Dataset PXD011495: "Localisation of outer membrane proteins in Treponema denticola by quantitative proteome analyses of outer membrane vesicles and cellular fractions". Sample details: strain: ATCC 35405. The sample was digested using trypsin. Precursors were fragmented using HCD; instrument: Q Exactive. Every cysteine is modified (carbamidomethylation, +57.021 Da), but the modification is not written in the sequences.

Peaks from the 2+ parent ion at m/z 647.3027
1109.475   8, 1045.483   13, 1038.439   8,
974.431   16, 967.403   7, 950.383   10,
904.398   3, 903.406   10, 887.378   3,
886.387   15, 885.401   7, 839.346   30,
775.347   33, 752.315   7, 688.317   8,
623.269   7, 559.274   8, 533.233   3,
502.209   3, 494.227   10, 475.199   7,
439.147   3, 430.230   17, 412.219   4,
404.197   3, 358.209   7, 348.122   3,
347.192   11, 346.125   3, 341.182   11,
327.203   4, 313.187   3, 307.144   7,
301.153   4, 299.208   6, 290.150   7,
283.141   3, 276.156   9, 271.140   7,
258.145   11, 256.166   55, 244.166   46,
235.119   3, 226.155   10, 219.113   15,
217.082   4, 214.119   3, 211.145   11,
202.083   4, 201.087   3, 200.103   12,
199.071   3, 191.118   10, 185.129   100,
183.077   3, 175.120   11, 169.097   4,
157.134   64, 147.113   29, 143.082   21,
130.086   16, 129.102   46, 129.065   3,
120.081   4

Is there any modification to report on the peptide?
Yep: oxidation on M9.

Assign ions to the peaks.
147.113: y_1 | 276.156: y_2 | 347.192: y_3 | 494.227: y_4 | 623.269: y_5 | 752.315: y_6 | 839.346: y_7 | 967.403: y_8 | 1038.439: y_9 | 1109.475: y_10 | 185.129: b_2 | 256.166: b_3 | 327.203: b_4 | 129.102: y_1-H2O | 130.086: y_1-NH3 | 258.145: y_2-H2O | 430.230: y_4-CH4SO | 559.274: y_5-CH4SO | 688.317: y_6-CH4SO | 775.347: y_7-CH4SO | 903.406: y_8-CH4SO | 950.383: y_8-NH3 | 475.199: y_8-H2O++ | 1045.483: y_10-CH4SO | 157.134: a_2 | 299.208: a_4 | 143.082: internal-AA | 183.077: internal-AE-H2O | 199.071: internal-SE-H2O | 200.103: internal-AQ | 201.087: internal-AE | 214.119: internal-AAA | 217.082: internal-SE | 271.140: internal-AAQ | 346.125: internal-SEE | 348.122: internal-EM(ox)A

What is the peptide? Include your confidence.
* LAAAQSEEM(ox)AEK (almost certain, 99%)

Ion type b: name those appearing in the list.
b2, b3 and b4.

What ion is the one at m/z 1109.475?
m/z 1109.475, ion y_10, the last 10 residues (AAQSEEMAEK), charge 1+.

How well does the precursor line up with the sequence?
The error is -0.8 ppm relative to the theoretical m/z of 647.3032.

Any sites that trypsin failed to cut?
Missed sites: 0.